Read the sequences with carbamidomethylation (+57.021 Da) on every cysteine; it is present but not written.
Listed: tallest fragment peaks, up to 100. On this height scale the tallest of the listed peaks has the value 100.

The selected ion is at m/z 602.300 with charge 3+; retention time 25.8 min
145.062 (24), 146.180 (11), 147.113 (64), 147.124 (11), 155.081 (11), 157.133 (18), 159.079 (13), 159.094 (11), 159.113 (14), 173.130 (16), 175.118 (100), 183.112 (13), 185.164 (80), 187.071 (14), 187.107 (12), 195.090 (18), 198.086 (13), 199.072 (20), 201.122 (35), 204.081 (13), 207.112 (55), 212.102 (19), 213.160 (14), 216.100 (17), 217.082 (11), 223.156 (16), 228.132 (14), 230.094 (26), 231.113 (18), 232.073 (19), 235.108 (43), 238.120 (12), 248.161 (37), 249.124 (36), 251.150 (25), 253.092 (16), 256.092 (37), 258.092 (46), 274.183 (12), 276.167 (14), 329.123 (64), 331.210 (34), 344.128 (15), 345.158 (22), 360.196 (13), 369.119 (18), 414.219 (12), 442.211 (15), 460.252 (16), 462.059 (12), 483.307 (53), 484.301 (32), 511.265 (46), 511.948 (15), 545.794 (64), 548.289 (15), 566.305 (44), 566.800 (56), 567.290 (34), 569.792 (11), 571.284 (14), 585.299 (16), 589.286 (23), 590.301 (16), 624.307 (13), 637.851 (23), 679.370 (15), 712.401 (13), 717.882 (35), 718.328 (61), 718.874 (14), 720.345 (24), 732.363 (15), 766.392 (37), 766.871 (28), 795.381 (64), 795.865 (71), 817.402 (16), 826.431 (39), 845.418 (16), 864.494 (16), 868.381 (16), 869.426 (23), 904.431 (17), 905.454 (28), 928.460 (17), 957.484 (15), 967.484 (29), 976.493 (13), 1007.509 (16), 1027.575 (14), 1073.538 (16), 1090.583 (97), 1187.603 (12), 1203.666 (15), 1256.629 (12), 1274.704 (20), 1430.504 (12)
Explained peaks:
- y1 +K, 147.113
- y2 +T, 248.161
- y7, 864.494
- y9 +PE, 1090.583
- y9²⁺, 545.794
- y10 +L, 1203.666
- y11 +A, 1274.704
- y11²⁺, 637.851
- y12²⁺ +C, 717.882
- y13²⁺ +P, 766.392
- y13³⁺, 511.265
- b2 +GS, 145.062
- y8-NH3, 976.493
- y9-NH3, 1073.538
- b3-H2O, 256.092
Peptide call: GSEPCALPERPSLYTK
Posterior probability: 99%
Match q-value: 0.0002; Protein: Prostate-specific antigen (KLK3, P07288); Residues: 230-245; Taxon: Homo sapiens; Precursor neutral mass: 1803.878 Da; Cleavage: one end was not made by the enzyme

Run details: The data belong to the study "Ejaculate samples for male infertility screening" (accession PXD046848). Organism: Homo sapiens. Ejaculate split; centrifugation separated seminal plasma and PBS-washed spermatozoa. SDS lysis, 1D-gel concentration, in-gel trypsin digestion. Nano-LC (Ultimate 3000) on a Q Exactive HF Orbitrap, label-free shotgun. The sample: material: seminal plasma; clinical group: healthy normozoospermic fertile. Enzyme used for proteolysis: trypsin. Which instrument? Q Exactive HF.